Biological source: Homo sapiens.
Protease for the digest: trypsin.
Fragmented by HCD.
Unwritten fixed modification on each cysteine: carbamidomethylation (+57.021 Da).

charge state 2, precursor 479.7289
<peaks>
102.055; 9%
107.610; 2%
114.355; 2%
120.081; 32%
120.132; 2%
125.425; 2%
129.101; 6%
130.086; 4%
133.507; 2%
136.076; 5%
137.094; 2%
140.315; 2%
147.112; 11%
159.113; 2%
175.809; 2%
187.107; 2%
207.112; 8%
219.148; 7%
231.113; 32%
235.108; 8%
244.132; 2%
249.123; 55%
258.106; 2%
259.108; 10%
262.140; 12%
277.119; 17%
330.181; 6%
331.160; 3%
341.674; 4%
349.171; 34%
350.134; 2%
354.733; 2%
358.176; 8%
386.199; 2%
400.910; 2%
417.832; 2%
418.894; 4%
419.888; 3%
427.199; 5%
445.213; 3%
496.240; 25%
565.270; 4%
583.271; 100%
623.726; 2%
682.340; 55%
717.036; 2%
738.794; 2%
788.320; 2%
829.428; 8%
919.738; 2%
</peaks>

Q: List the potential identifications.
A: EFVSFSDK, probability 99%

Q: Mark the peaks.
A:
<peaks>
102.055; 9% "a1"
107.610; 2% "n/a"
114.355; 2% "n/a"
120.081; 32% "imm(F)"
120.132; 2% "n/a"
125.425; 2% "n/a"
129.101; 6% "y1-H2O"
130.086; 4% "y1-NH3"
133.507; 2% "n/a"
136.076; 5% "n/a"
137.094; 2% "n/a"
140.315; 2% "n/a"
147.112; 11% "y1"
159.113; 2% "int(VS-CO)"
175.809; 2% "n/a"
187.107; 2% "int(VS)"
207.112; 8% "int(SF-CO)"
219.148; 7% "n/a"
231.113; 32% "n/a"
235.108; 8% "int(SF)"
244.132; 2% "y2-H2O"
249.123; 55% "a2"
258.106; 2% "n/a"
259.108; 10% "b2-H2O"
262.140; 12% "y2"
277.119; 17% "b2"
330.181; 6% "n/a"
331.160; 3% "y3-H2O"
341.674; 4% "y6(2+)"
349.171; 34% "y3"
350.134; 2% "int(FSD)"
354.733; 2% "n/a"
358.176; 8% "b3-H2O"
386.199; 2% "n/a"
400.910; 2% "n/a"
417.832; 2% "n/a"
418.894; 4% "n/a"
419.888; 3% "n/a"
427.199; 5% "n/a"
445.213; 3% "n/a"
496.240; 25% "y4"
565.270; 4% "n/a"
583.271; 100% "y5"
623.726; 2% "n/a"
682.340; 55% "y6"
717.036; 2% "n/a"
738.794; 2% "n/a"
788.320; 2% "n/a"
829.428; 8% "n/a"
919.738; 2% "n/a"
</peaks>

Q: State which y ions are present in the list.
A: y1, y2, y3, y4, y5 and y6.